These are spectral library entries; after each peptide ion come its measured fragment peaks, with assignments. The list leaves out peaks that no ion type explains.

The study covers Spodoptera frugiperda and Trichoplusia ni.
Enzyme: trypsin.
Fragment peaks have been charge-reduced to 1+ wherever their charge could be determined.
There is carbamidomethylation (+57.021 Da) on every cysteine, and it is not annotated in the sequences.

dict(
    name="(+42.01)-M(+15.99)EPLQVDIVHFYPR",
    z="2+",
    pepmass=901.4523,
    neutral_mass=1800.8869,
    MZ=np.array([136.076, 190.053, 272.172, 319.099, 339.203, 435.237, 465.238, 553.298, 582.306, 719.368, 742.405, 818.432, 931.512, 1046.540, 1145.609, 1256.644, 1273.665, 1483.813]),
    intensity=np.array([4.6, 39.2, 22.6, 8.4, 35.7, 16.6, 5.7, 8.7, 20.0, 33.4, 9.0, 20.3, 36.3, 100.0, 63.6, 7.0, 50.4, 47.4]),
    ion=["imm(Y)", "b1+", "y2+", "b2+", "PLQ internal", "y3+", "b4-CH4SO+", "PLQVD internal", "y4+", "y5+", "y12++", "y6+", "y7+", "y8+", "y9+", "y10-NH3+", "y10+", "y12+"]
)
Chance of being right: 99%

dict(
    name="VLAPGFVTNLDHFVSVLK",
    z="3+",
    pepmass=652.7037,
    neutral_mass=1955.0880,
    MZ=np.array([120.081, 129.102, 147.113, 155.082, 185.165, 213.160, 260.197, 284.196, 302.150, 401.217, 446.301, 686.379, 692.437, 829.485, 944.517, 1171.639, 1272.700, 1371.751, 1518.836, 1575.859, 1672.907, 1743.941]),
    intensity=np.array([4.9, 6.0, 10.0, 9.8, 41.0, 42.1, 11.1, 8.2, 13.1, 8.1, 8.5, 9.2, 4.7, 8.8, 11.4, 12.2, 41.9, 4.5, 12.8, 33.0, 100.0, 19.1]),
    ion=["imm(F)", "y1-H2O+", "y1+", "PG internal", "a2+", "b2+", "y2+", "b3+", "PGF internal", "PGFV internal", "y4+", "y12++", "y6+", "y7+", "y8+", "y10+", "y11+", "y12+", "y13+", "y14+", "y15+", "y16+"]
)
Chance of being right: 99%